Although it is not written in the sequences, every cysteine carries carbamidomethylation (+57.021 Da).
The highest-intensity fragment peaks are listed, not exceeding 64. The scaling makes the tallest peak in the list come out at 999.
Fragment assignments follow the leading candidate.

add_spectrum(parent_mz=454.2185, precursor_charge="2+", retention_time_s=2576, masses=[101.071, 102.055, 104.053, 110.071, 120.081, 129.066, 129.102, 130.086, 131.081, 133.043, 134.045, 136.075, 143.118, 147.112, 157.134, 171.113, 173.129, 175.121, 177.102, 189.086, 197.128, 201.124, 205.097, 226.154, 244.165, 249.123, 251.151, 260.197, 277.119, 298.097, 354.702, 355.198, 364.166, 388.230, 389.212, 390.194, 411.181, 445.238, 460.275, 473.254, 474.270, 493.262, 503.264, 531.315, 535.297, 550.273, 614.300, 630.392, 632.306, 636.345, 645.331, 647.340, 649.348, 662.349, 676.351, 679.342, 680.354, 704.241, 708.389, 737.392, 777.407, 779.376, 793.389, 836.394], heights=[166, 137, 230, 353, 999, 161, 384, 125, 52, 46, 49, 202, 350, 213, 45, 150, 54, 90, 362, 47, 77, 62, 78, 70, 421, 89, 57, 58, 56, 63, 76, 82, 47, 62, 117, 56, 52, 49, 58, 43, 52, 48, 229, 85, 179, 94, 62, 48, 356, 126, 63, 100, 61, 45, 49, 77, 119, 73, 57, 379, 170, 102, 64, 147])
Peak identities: 147.112 -> y1; 244.165 -> y2; 503.264 -> y4; 632.306 -> y5; 779.376 -> y6; 390.194 -> y6^2; 836.394 -> y7; 129.066 -> b2; 129.102 -> y1-H2O; 130.086 -> y1-NH3; 226.154 -> y2-H2O; 355.198 -> y3-NH3; 614.300 -> y5-H2O; 101.071 -> a2; 102.055 -> imm. E; 104.053 -> imm. M; 120.081 -> imm. F
Candidate: AGFEMQPK - very high
Modified residues: none
Elemental formula: C40H62N10O12S
Calculated mass: 906.4269 Da
Precursor mass error: -4.9 ppm
Matched intensity: 45%
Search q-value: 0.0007
Specificity: one end was not made by the enzyme
Order taken from the database: M5-Q6

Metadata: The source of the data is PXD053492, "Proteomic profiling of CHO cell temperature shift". Biological source: Cricetulus griseus. Conditions of this sample: strain: CHO-K1 (monoclonal antibody producing); material: cells; medium: SFM-II; treatment: 37 °C (no shift). Proteolysis: trypsin. Run on Orbitrap Eclipse, fragmented with HCD.